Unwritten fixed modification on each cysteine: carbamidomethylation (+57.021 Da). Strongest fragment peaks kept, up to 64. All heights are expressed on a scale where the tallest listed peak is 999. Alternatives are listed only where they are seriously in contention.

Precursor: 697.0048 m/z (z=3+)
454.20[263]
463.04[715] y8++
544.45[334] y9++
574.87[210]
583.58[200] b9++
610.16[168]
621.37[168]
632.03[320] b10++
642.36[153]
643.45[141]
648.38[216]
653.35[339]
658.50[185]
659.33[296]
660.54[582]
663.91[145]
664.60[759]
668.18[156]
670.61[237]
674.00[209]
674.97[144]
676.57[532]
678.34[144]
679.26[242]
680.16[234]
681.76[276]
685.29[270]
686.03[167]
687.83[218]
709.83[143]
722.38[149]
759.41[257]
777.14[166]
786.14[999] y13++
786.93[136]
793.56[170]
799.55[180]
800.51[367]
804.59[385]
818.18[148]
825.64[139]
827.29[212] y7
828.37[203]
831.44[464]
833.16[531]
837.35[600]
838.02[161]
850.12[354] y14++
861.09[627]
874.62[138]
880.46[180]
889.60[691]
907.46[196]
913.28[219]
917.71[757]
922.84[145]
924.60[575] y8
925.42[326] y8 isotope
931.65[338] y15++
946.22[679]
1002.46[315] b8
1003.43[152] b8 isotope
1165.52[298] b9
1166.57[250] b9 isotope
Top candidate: LNYKPQEEYPDLSKHNN - 0.60
Observed mass: 2087.993 Da

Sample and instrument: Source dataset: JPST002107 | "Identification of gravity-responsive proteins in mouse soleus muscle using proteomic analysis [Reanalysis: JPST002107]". This sample is of Mus musculus origin. Proteomic study of mouse soleus muscle under altered gravity (spaceflight, hypergravity and hindlimb unloading) to find gravity-responsive proteins linked to muscle and bone loss. Muscles from male C57BL/6J mice were analysed against matched controls, and soluble and insoluble protein fractions appear to have been measured separately. The sample: strain: C57BL/6J; material: soleus muscle; treatment: hypergravity. Digestion was done with trypsin. Instrument = LTQ Orbitrap Elite. Fragment masses are of low resolution, good to about 0.5 m/z.